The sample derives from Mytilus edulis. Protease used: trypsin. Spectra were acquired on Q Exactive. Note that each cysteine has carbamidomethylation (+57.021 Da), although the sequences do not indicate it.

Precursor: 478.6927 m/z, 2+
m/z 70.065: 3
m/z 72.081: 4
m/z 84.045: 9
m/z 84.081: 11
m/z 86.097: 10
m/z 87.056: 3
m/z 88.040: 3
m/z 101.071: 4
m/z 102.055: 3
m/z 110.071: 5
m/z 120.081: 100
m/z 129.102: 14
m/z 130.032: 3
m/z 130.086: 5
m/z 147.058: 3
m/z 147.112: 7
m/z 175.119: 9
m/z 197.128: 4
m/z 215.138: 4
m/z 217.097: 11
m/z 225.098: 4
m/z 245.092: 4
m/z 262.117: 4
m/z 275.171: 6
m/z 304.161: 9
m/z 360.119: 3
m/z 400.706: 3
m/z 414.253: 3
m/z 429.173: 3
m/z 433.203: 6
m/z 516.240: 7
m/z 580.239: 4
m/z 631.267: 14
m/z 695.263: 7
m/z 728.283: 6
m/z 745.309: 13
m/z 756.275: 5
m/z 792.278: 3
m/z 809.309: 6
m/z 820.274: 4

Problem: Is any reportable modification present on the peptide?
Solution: Yes, this peptide has oxidation on M4.

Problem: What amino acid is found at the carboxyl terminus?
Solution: Arginine, written R.

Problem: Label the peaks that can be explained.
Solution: 175.119 is y1 | 304.161 is y2 | 433.203 is y3 | 580.239 is y4 | 695.263 is y5 | 809.309 is y6 | 262.117 is b2 | 516.240 is y4-CH4SO | 631.267 is y5-CH4SO | 745.309 is y6-CH4SO | 792.278 is y6-NH3 | 245.092 is b2-NH3 | 360.119 is b3-NH3 | 84.045 is imm E-H2O | 87.056 is imm N | 88.040 is imm D | 102.055 is imm E | 120.081 is imm F

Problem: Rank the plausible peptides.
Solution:
1) FNDM(+15.99)EER, 0.99

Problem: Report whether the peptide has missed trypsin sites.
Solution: The peptide contains none.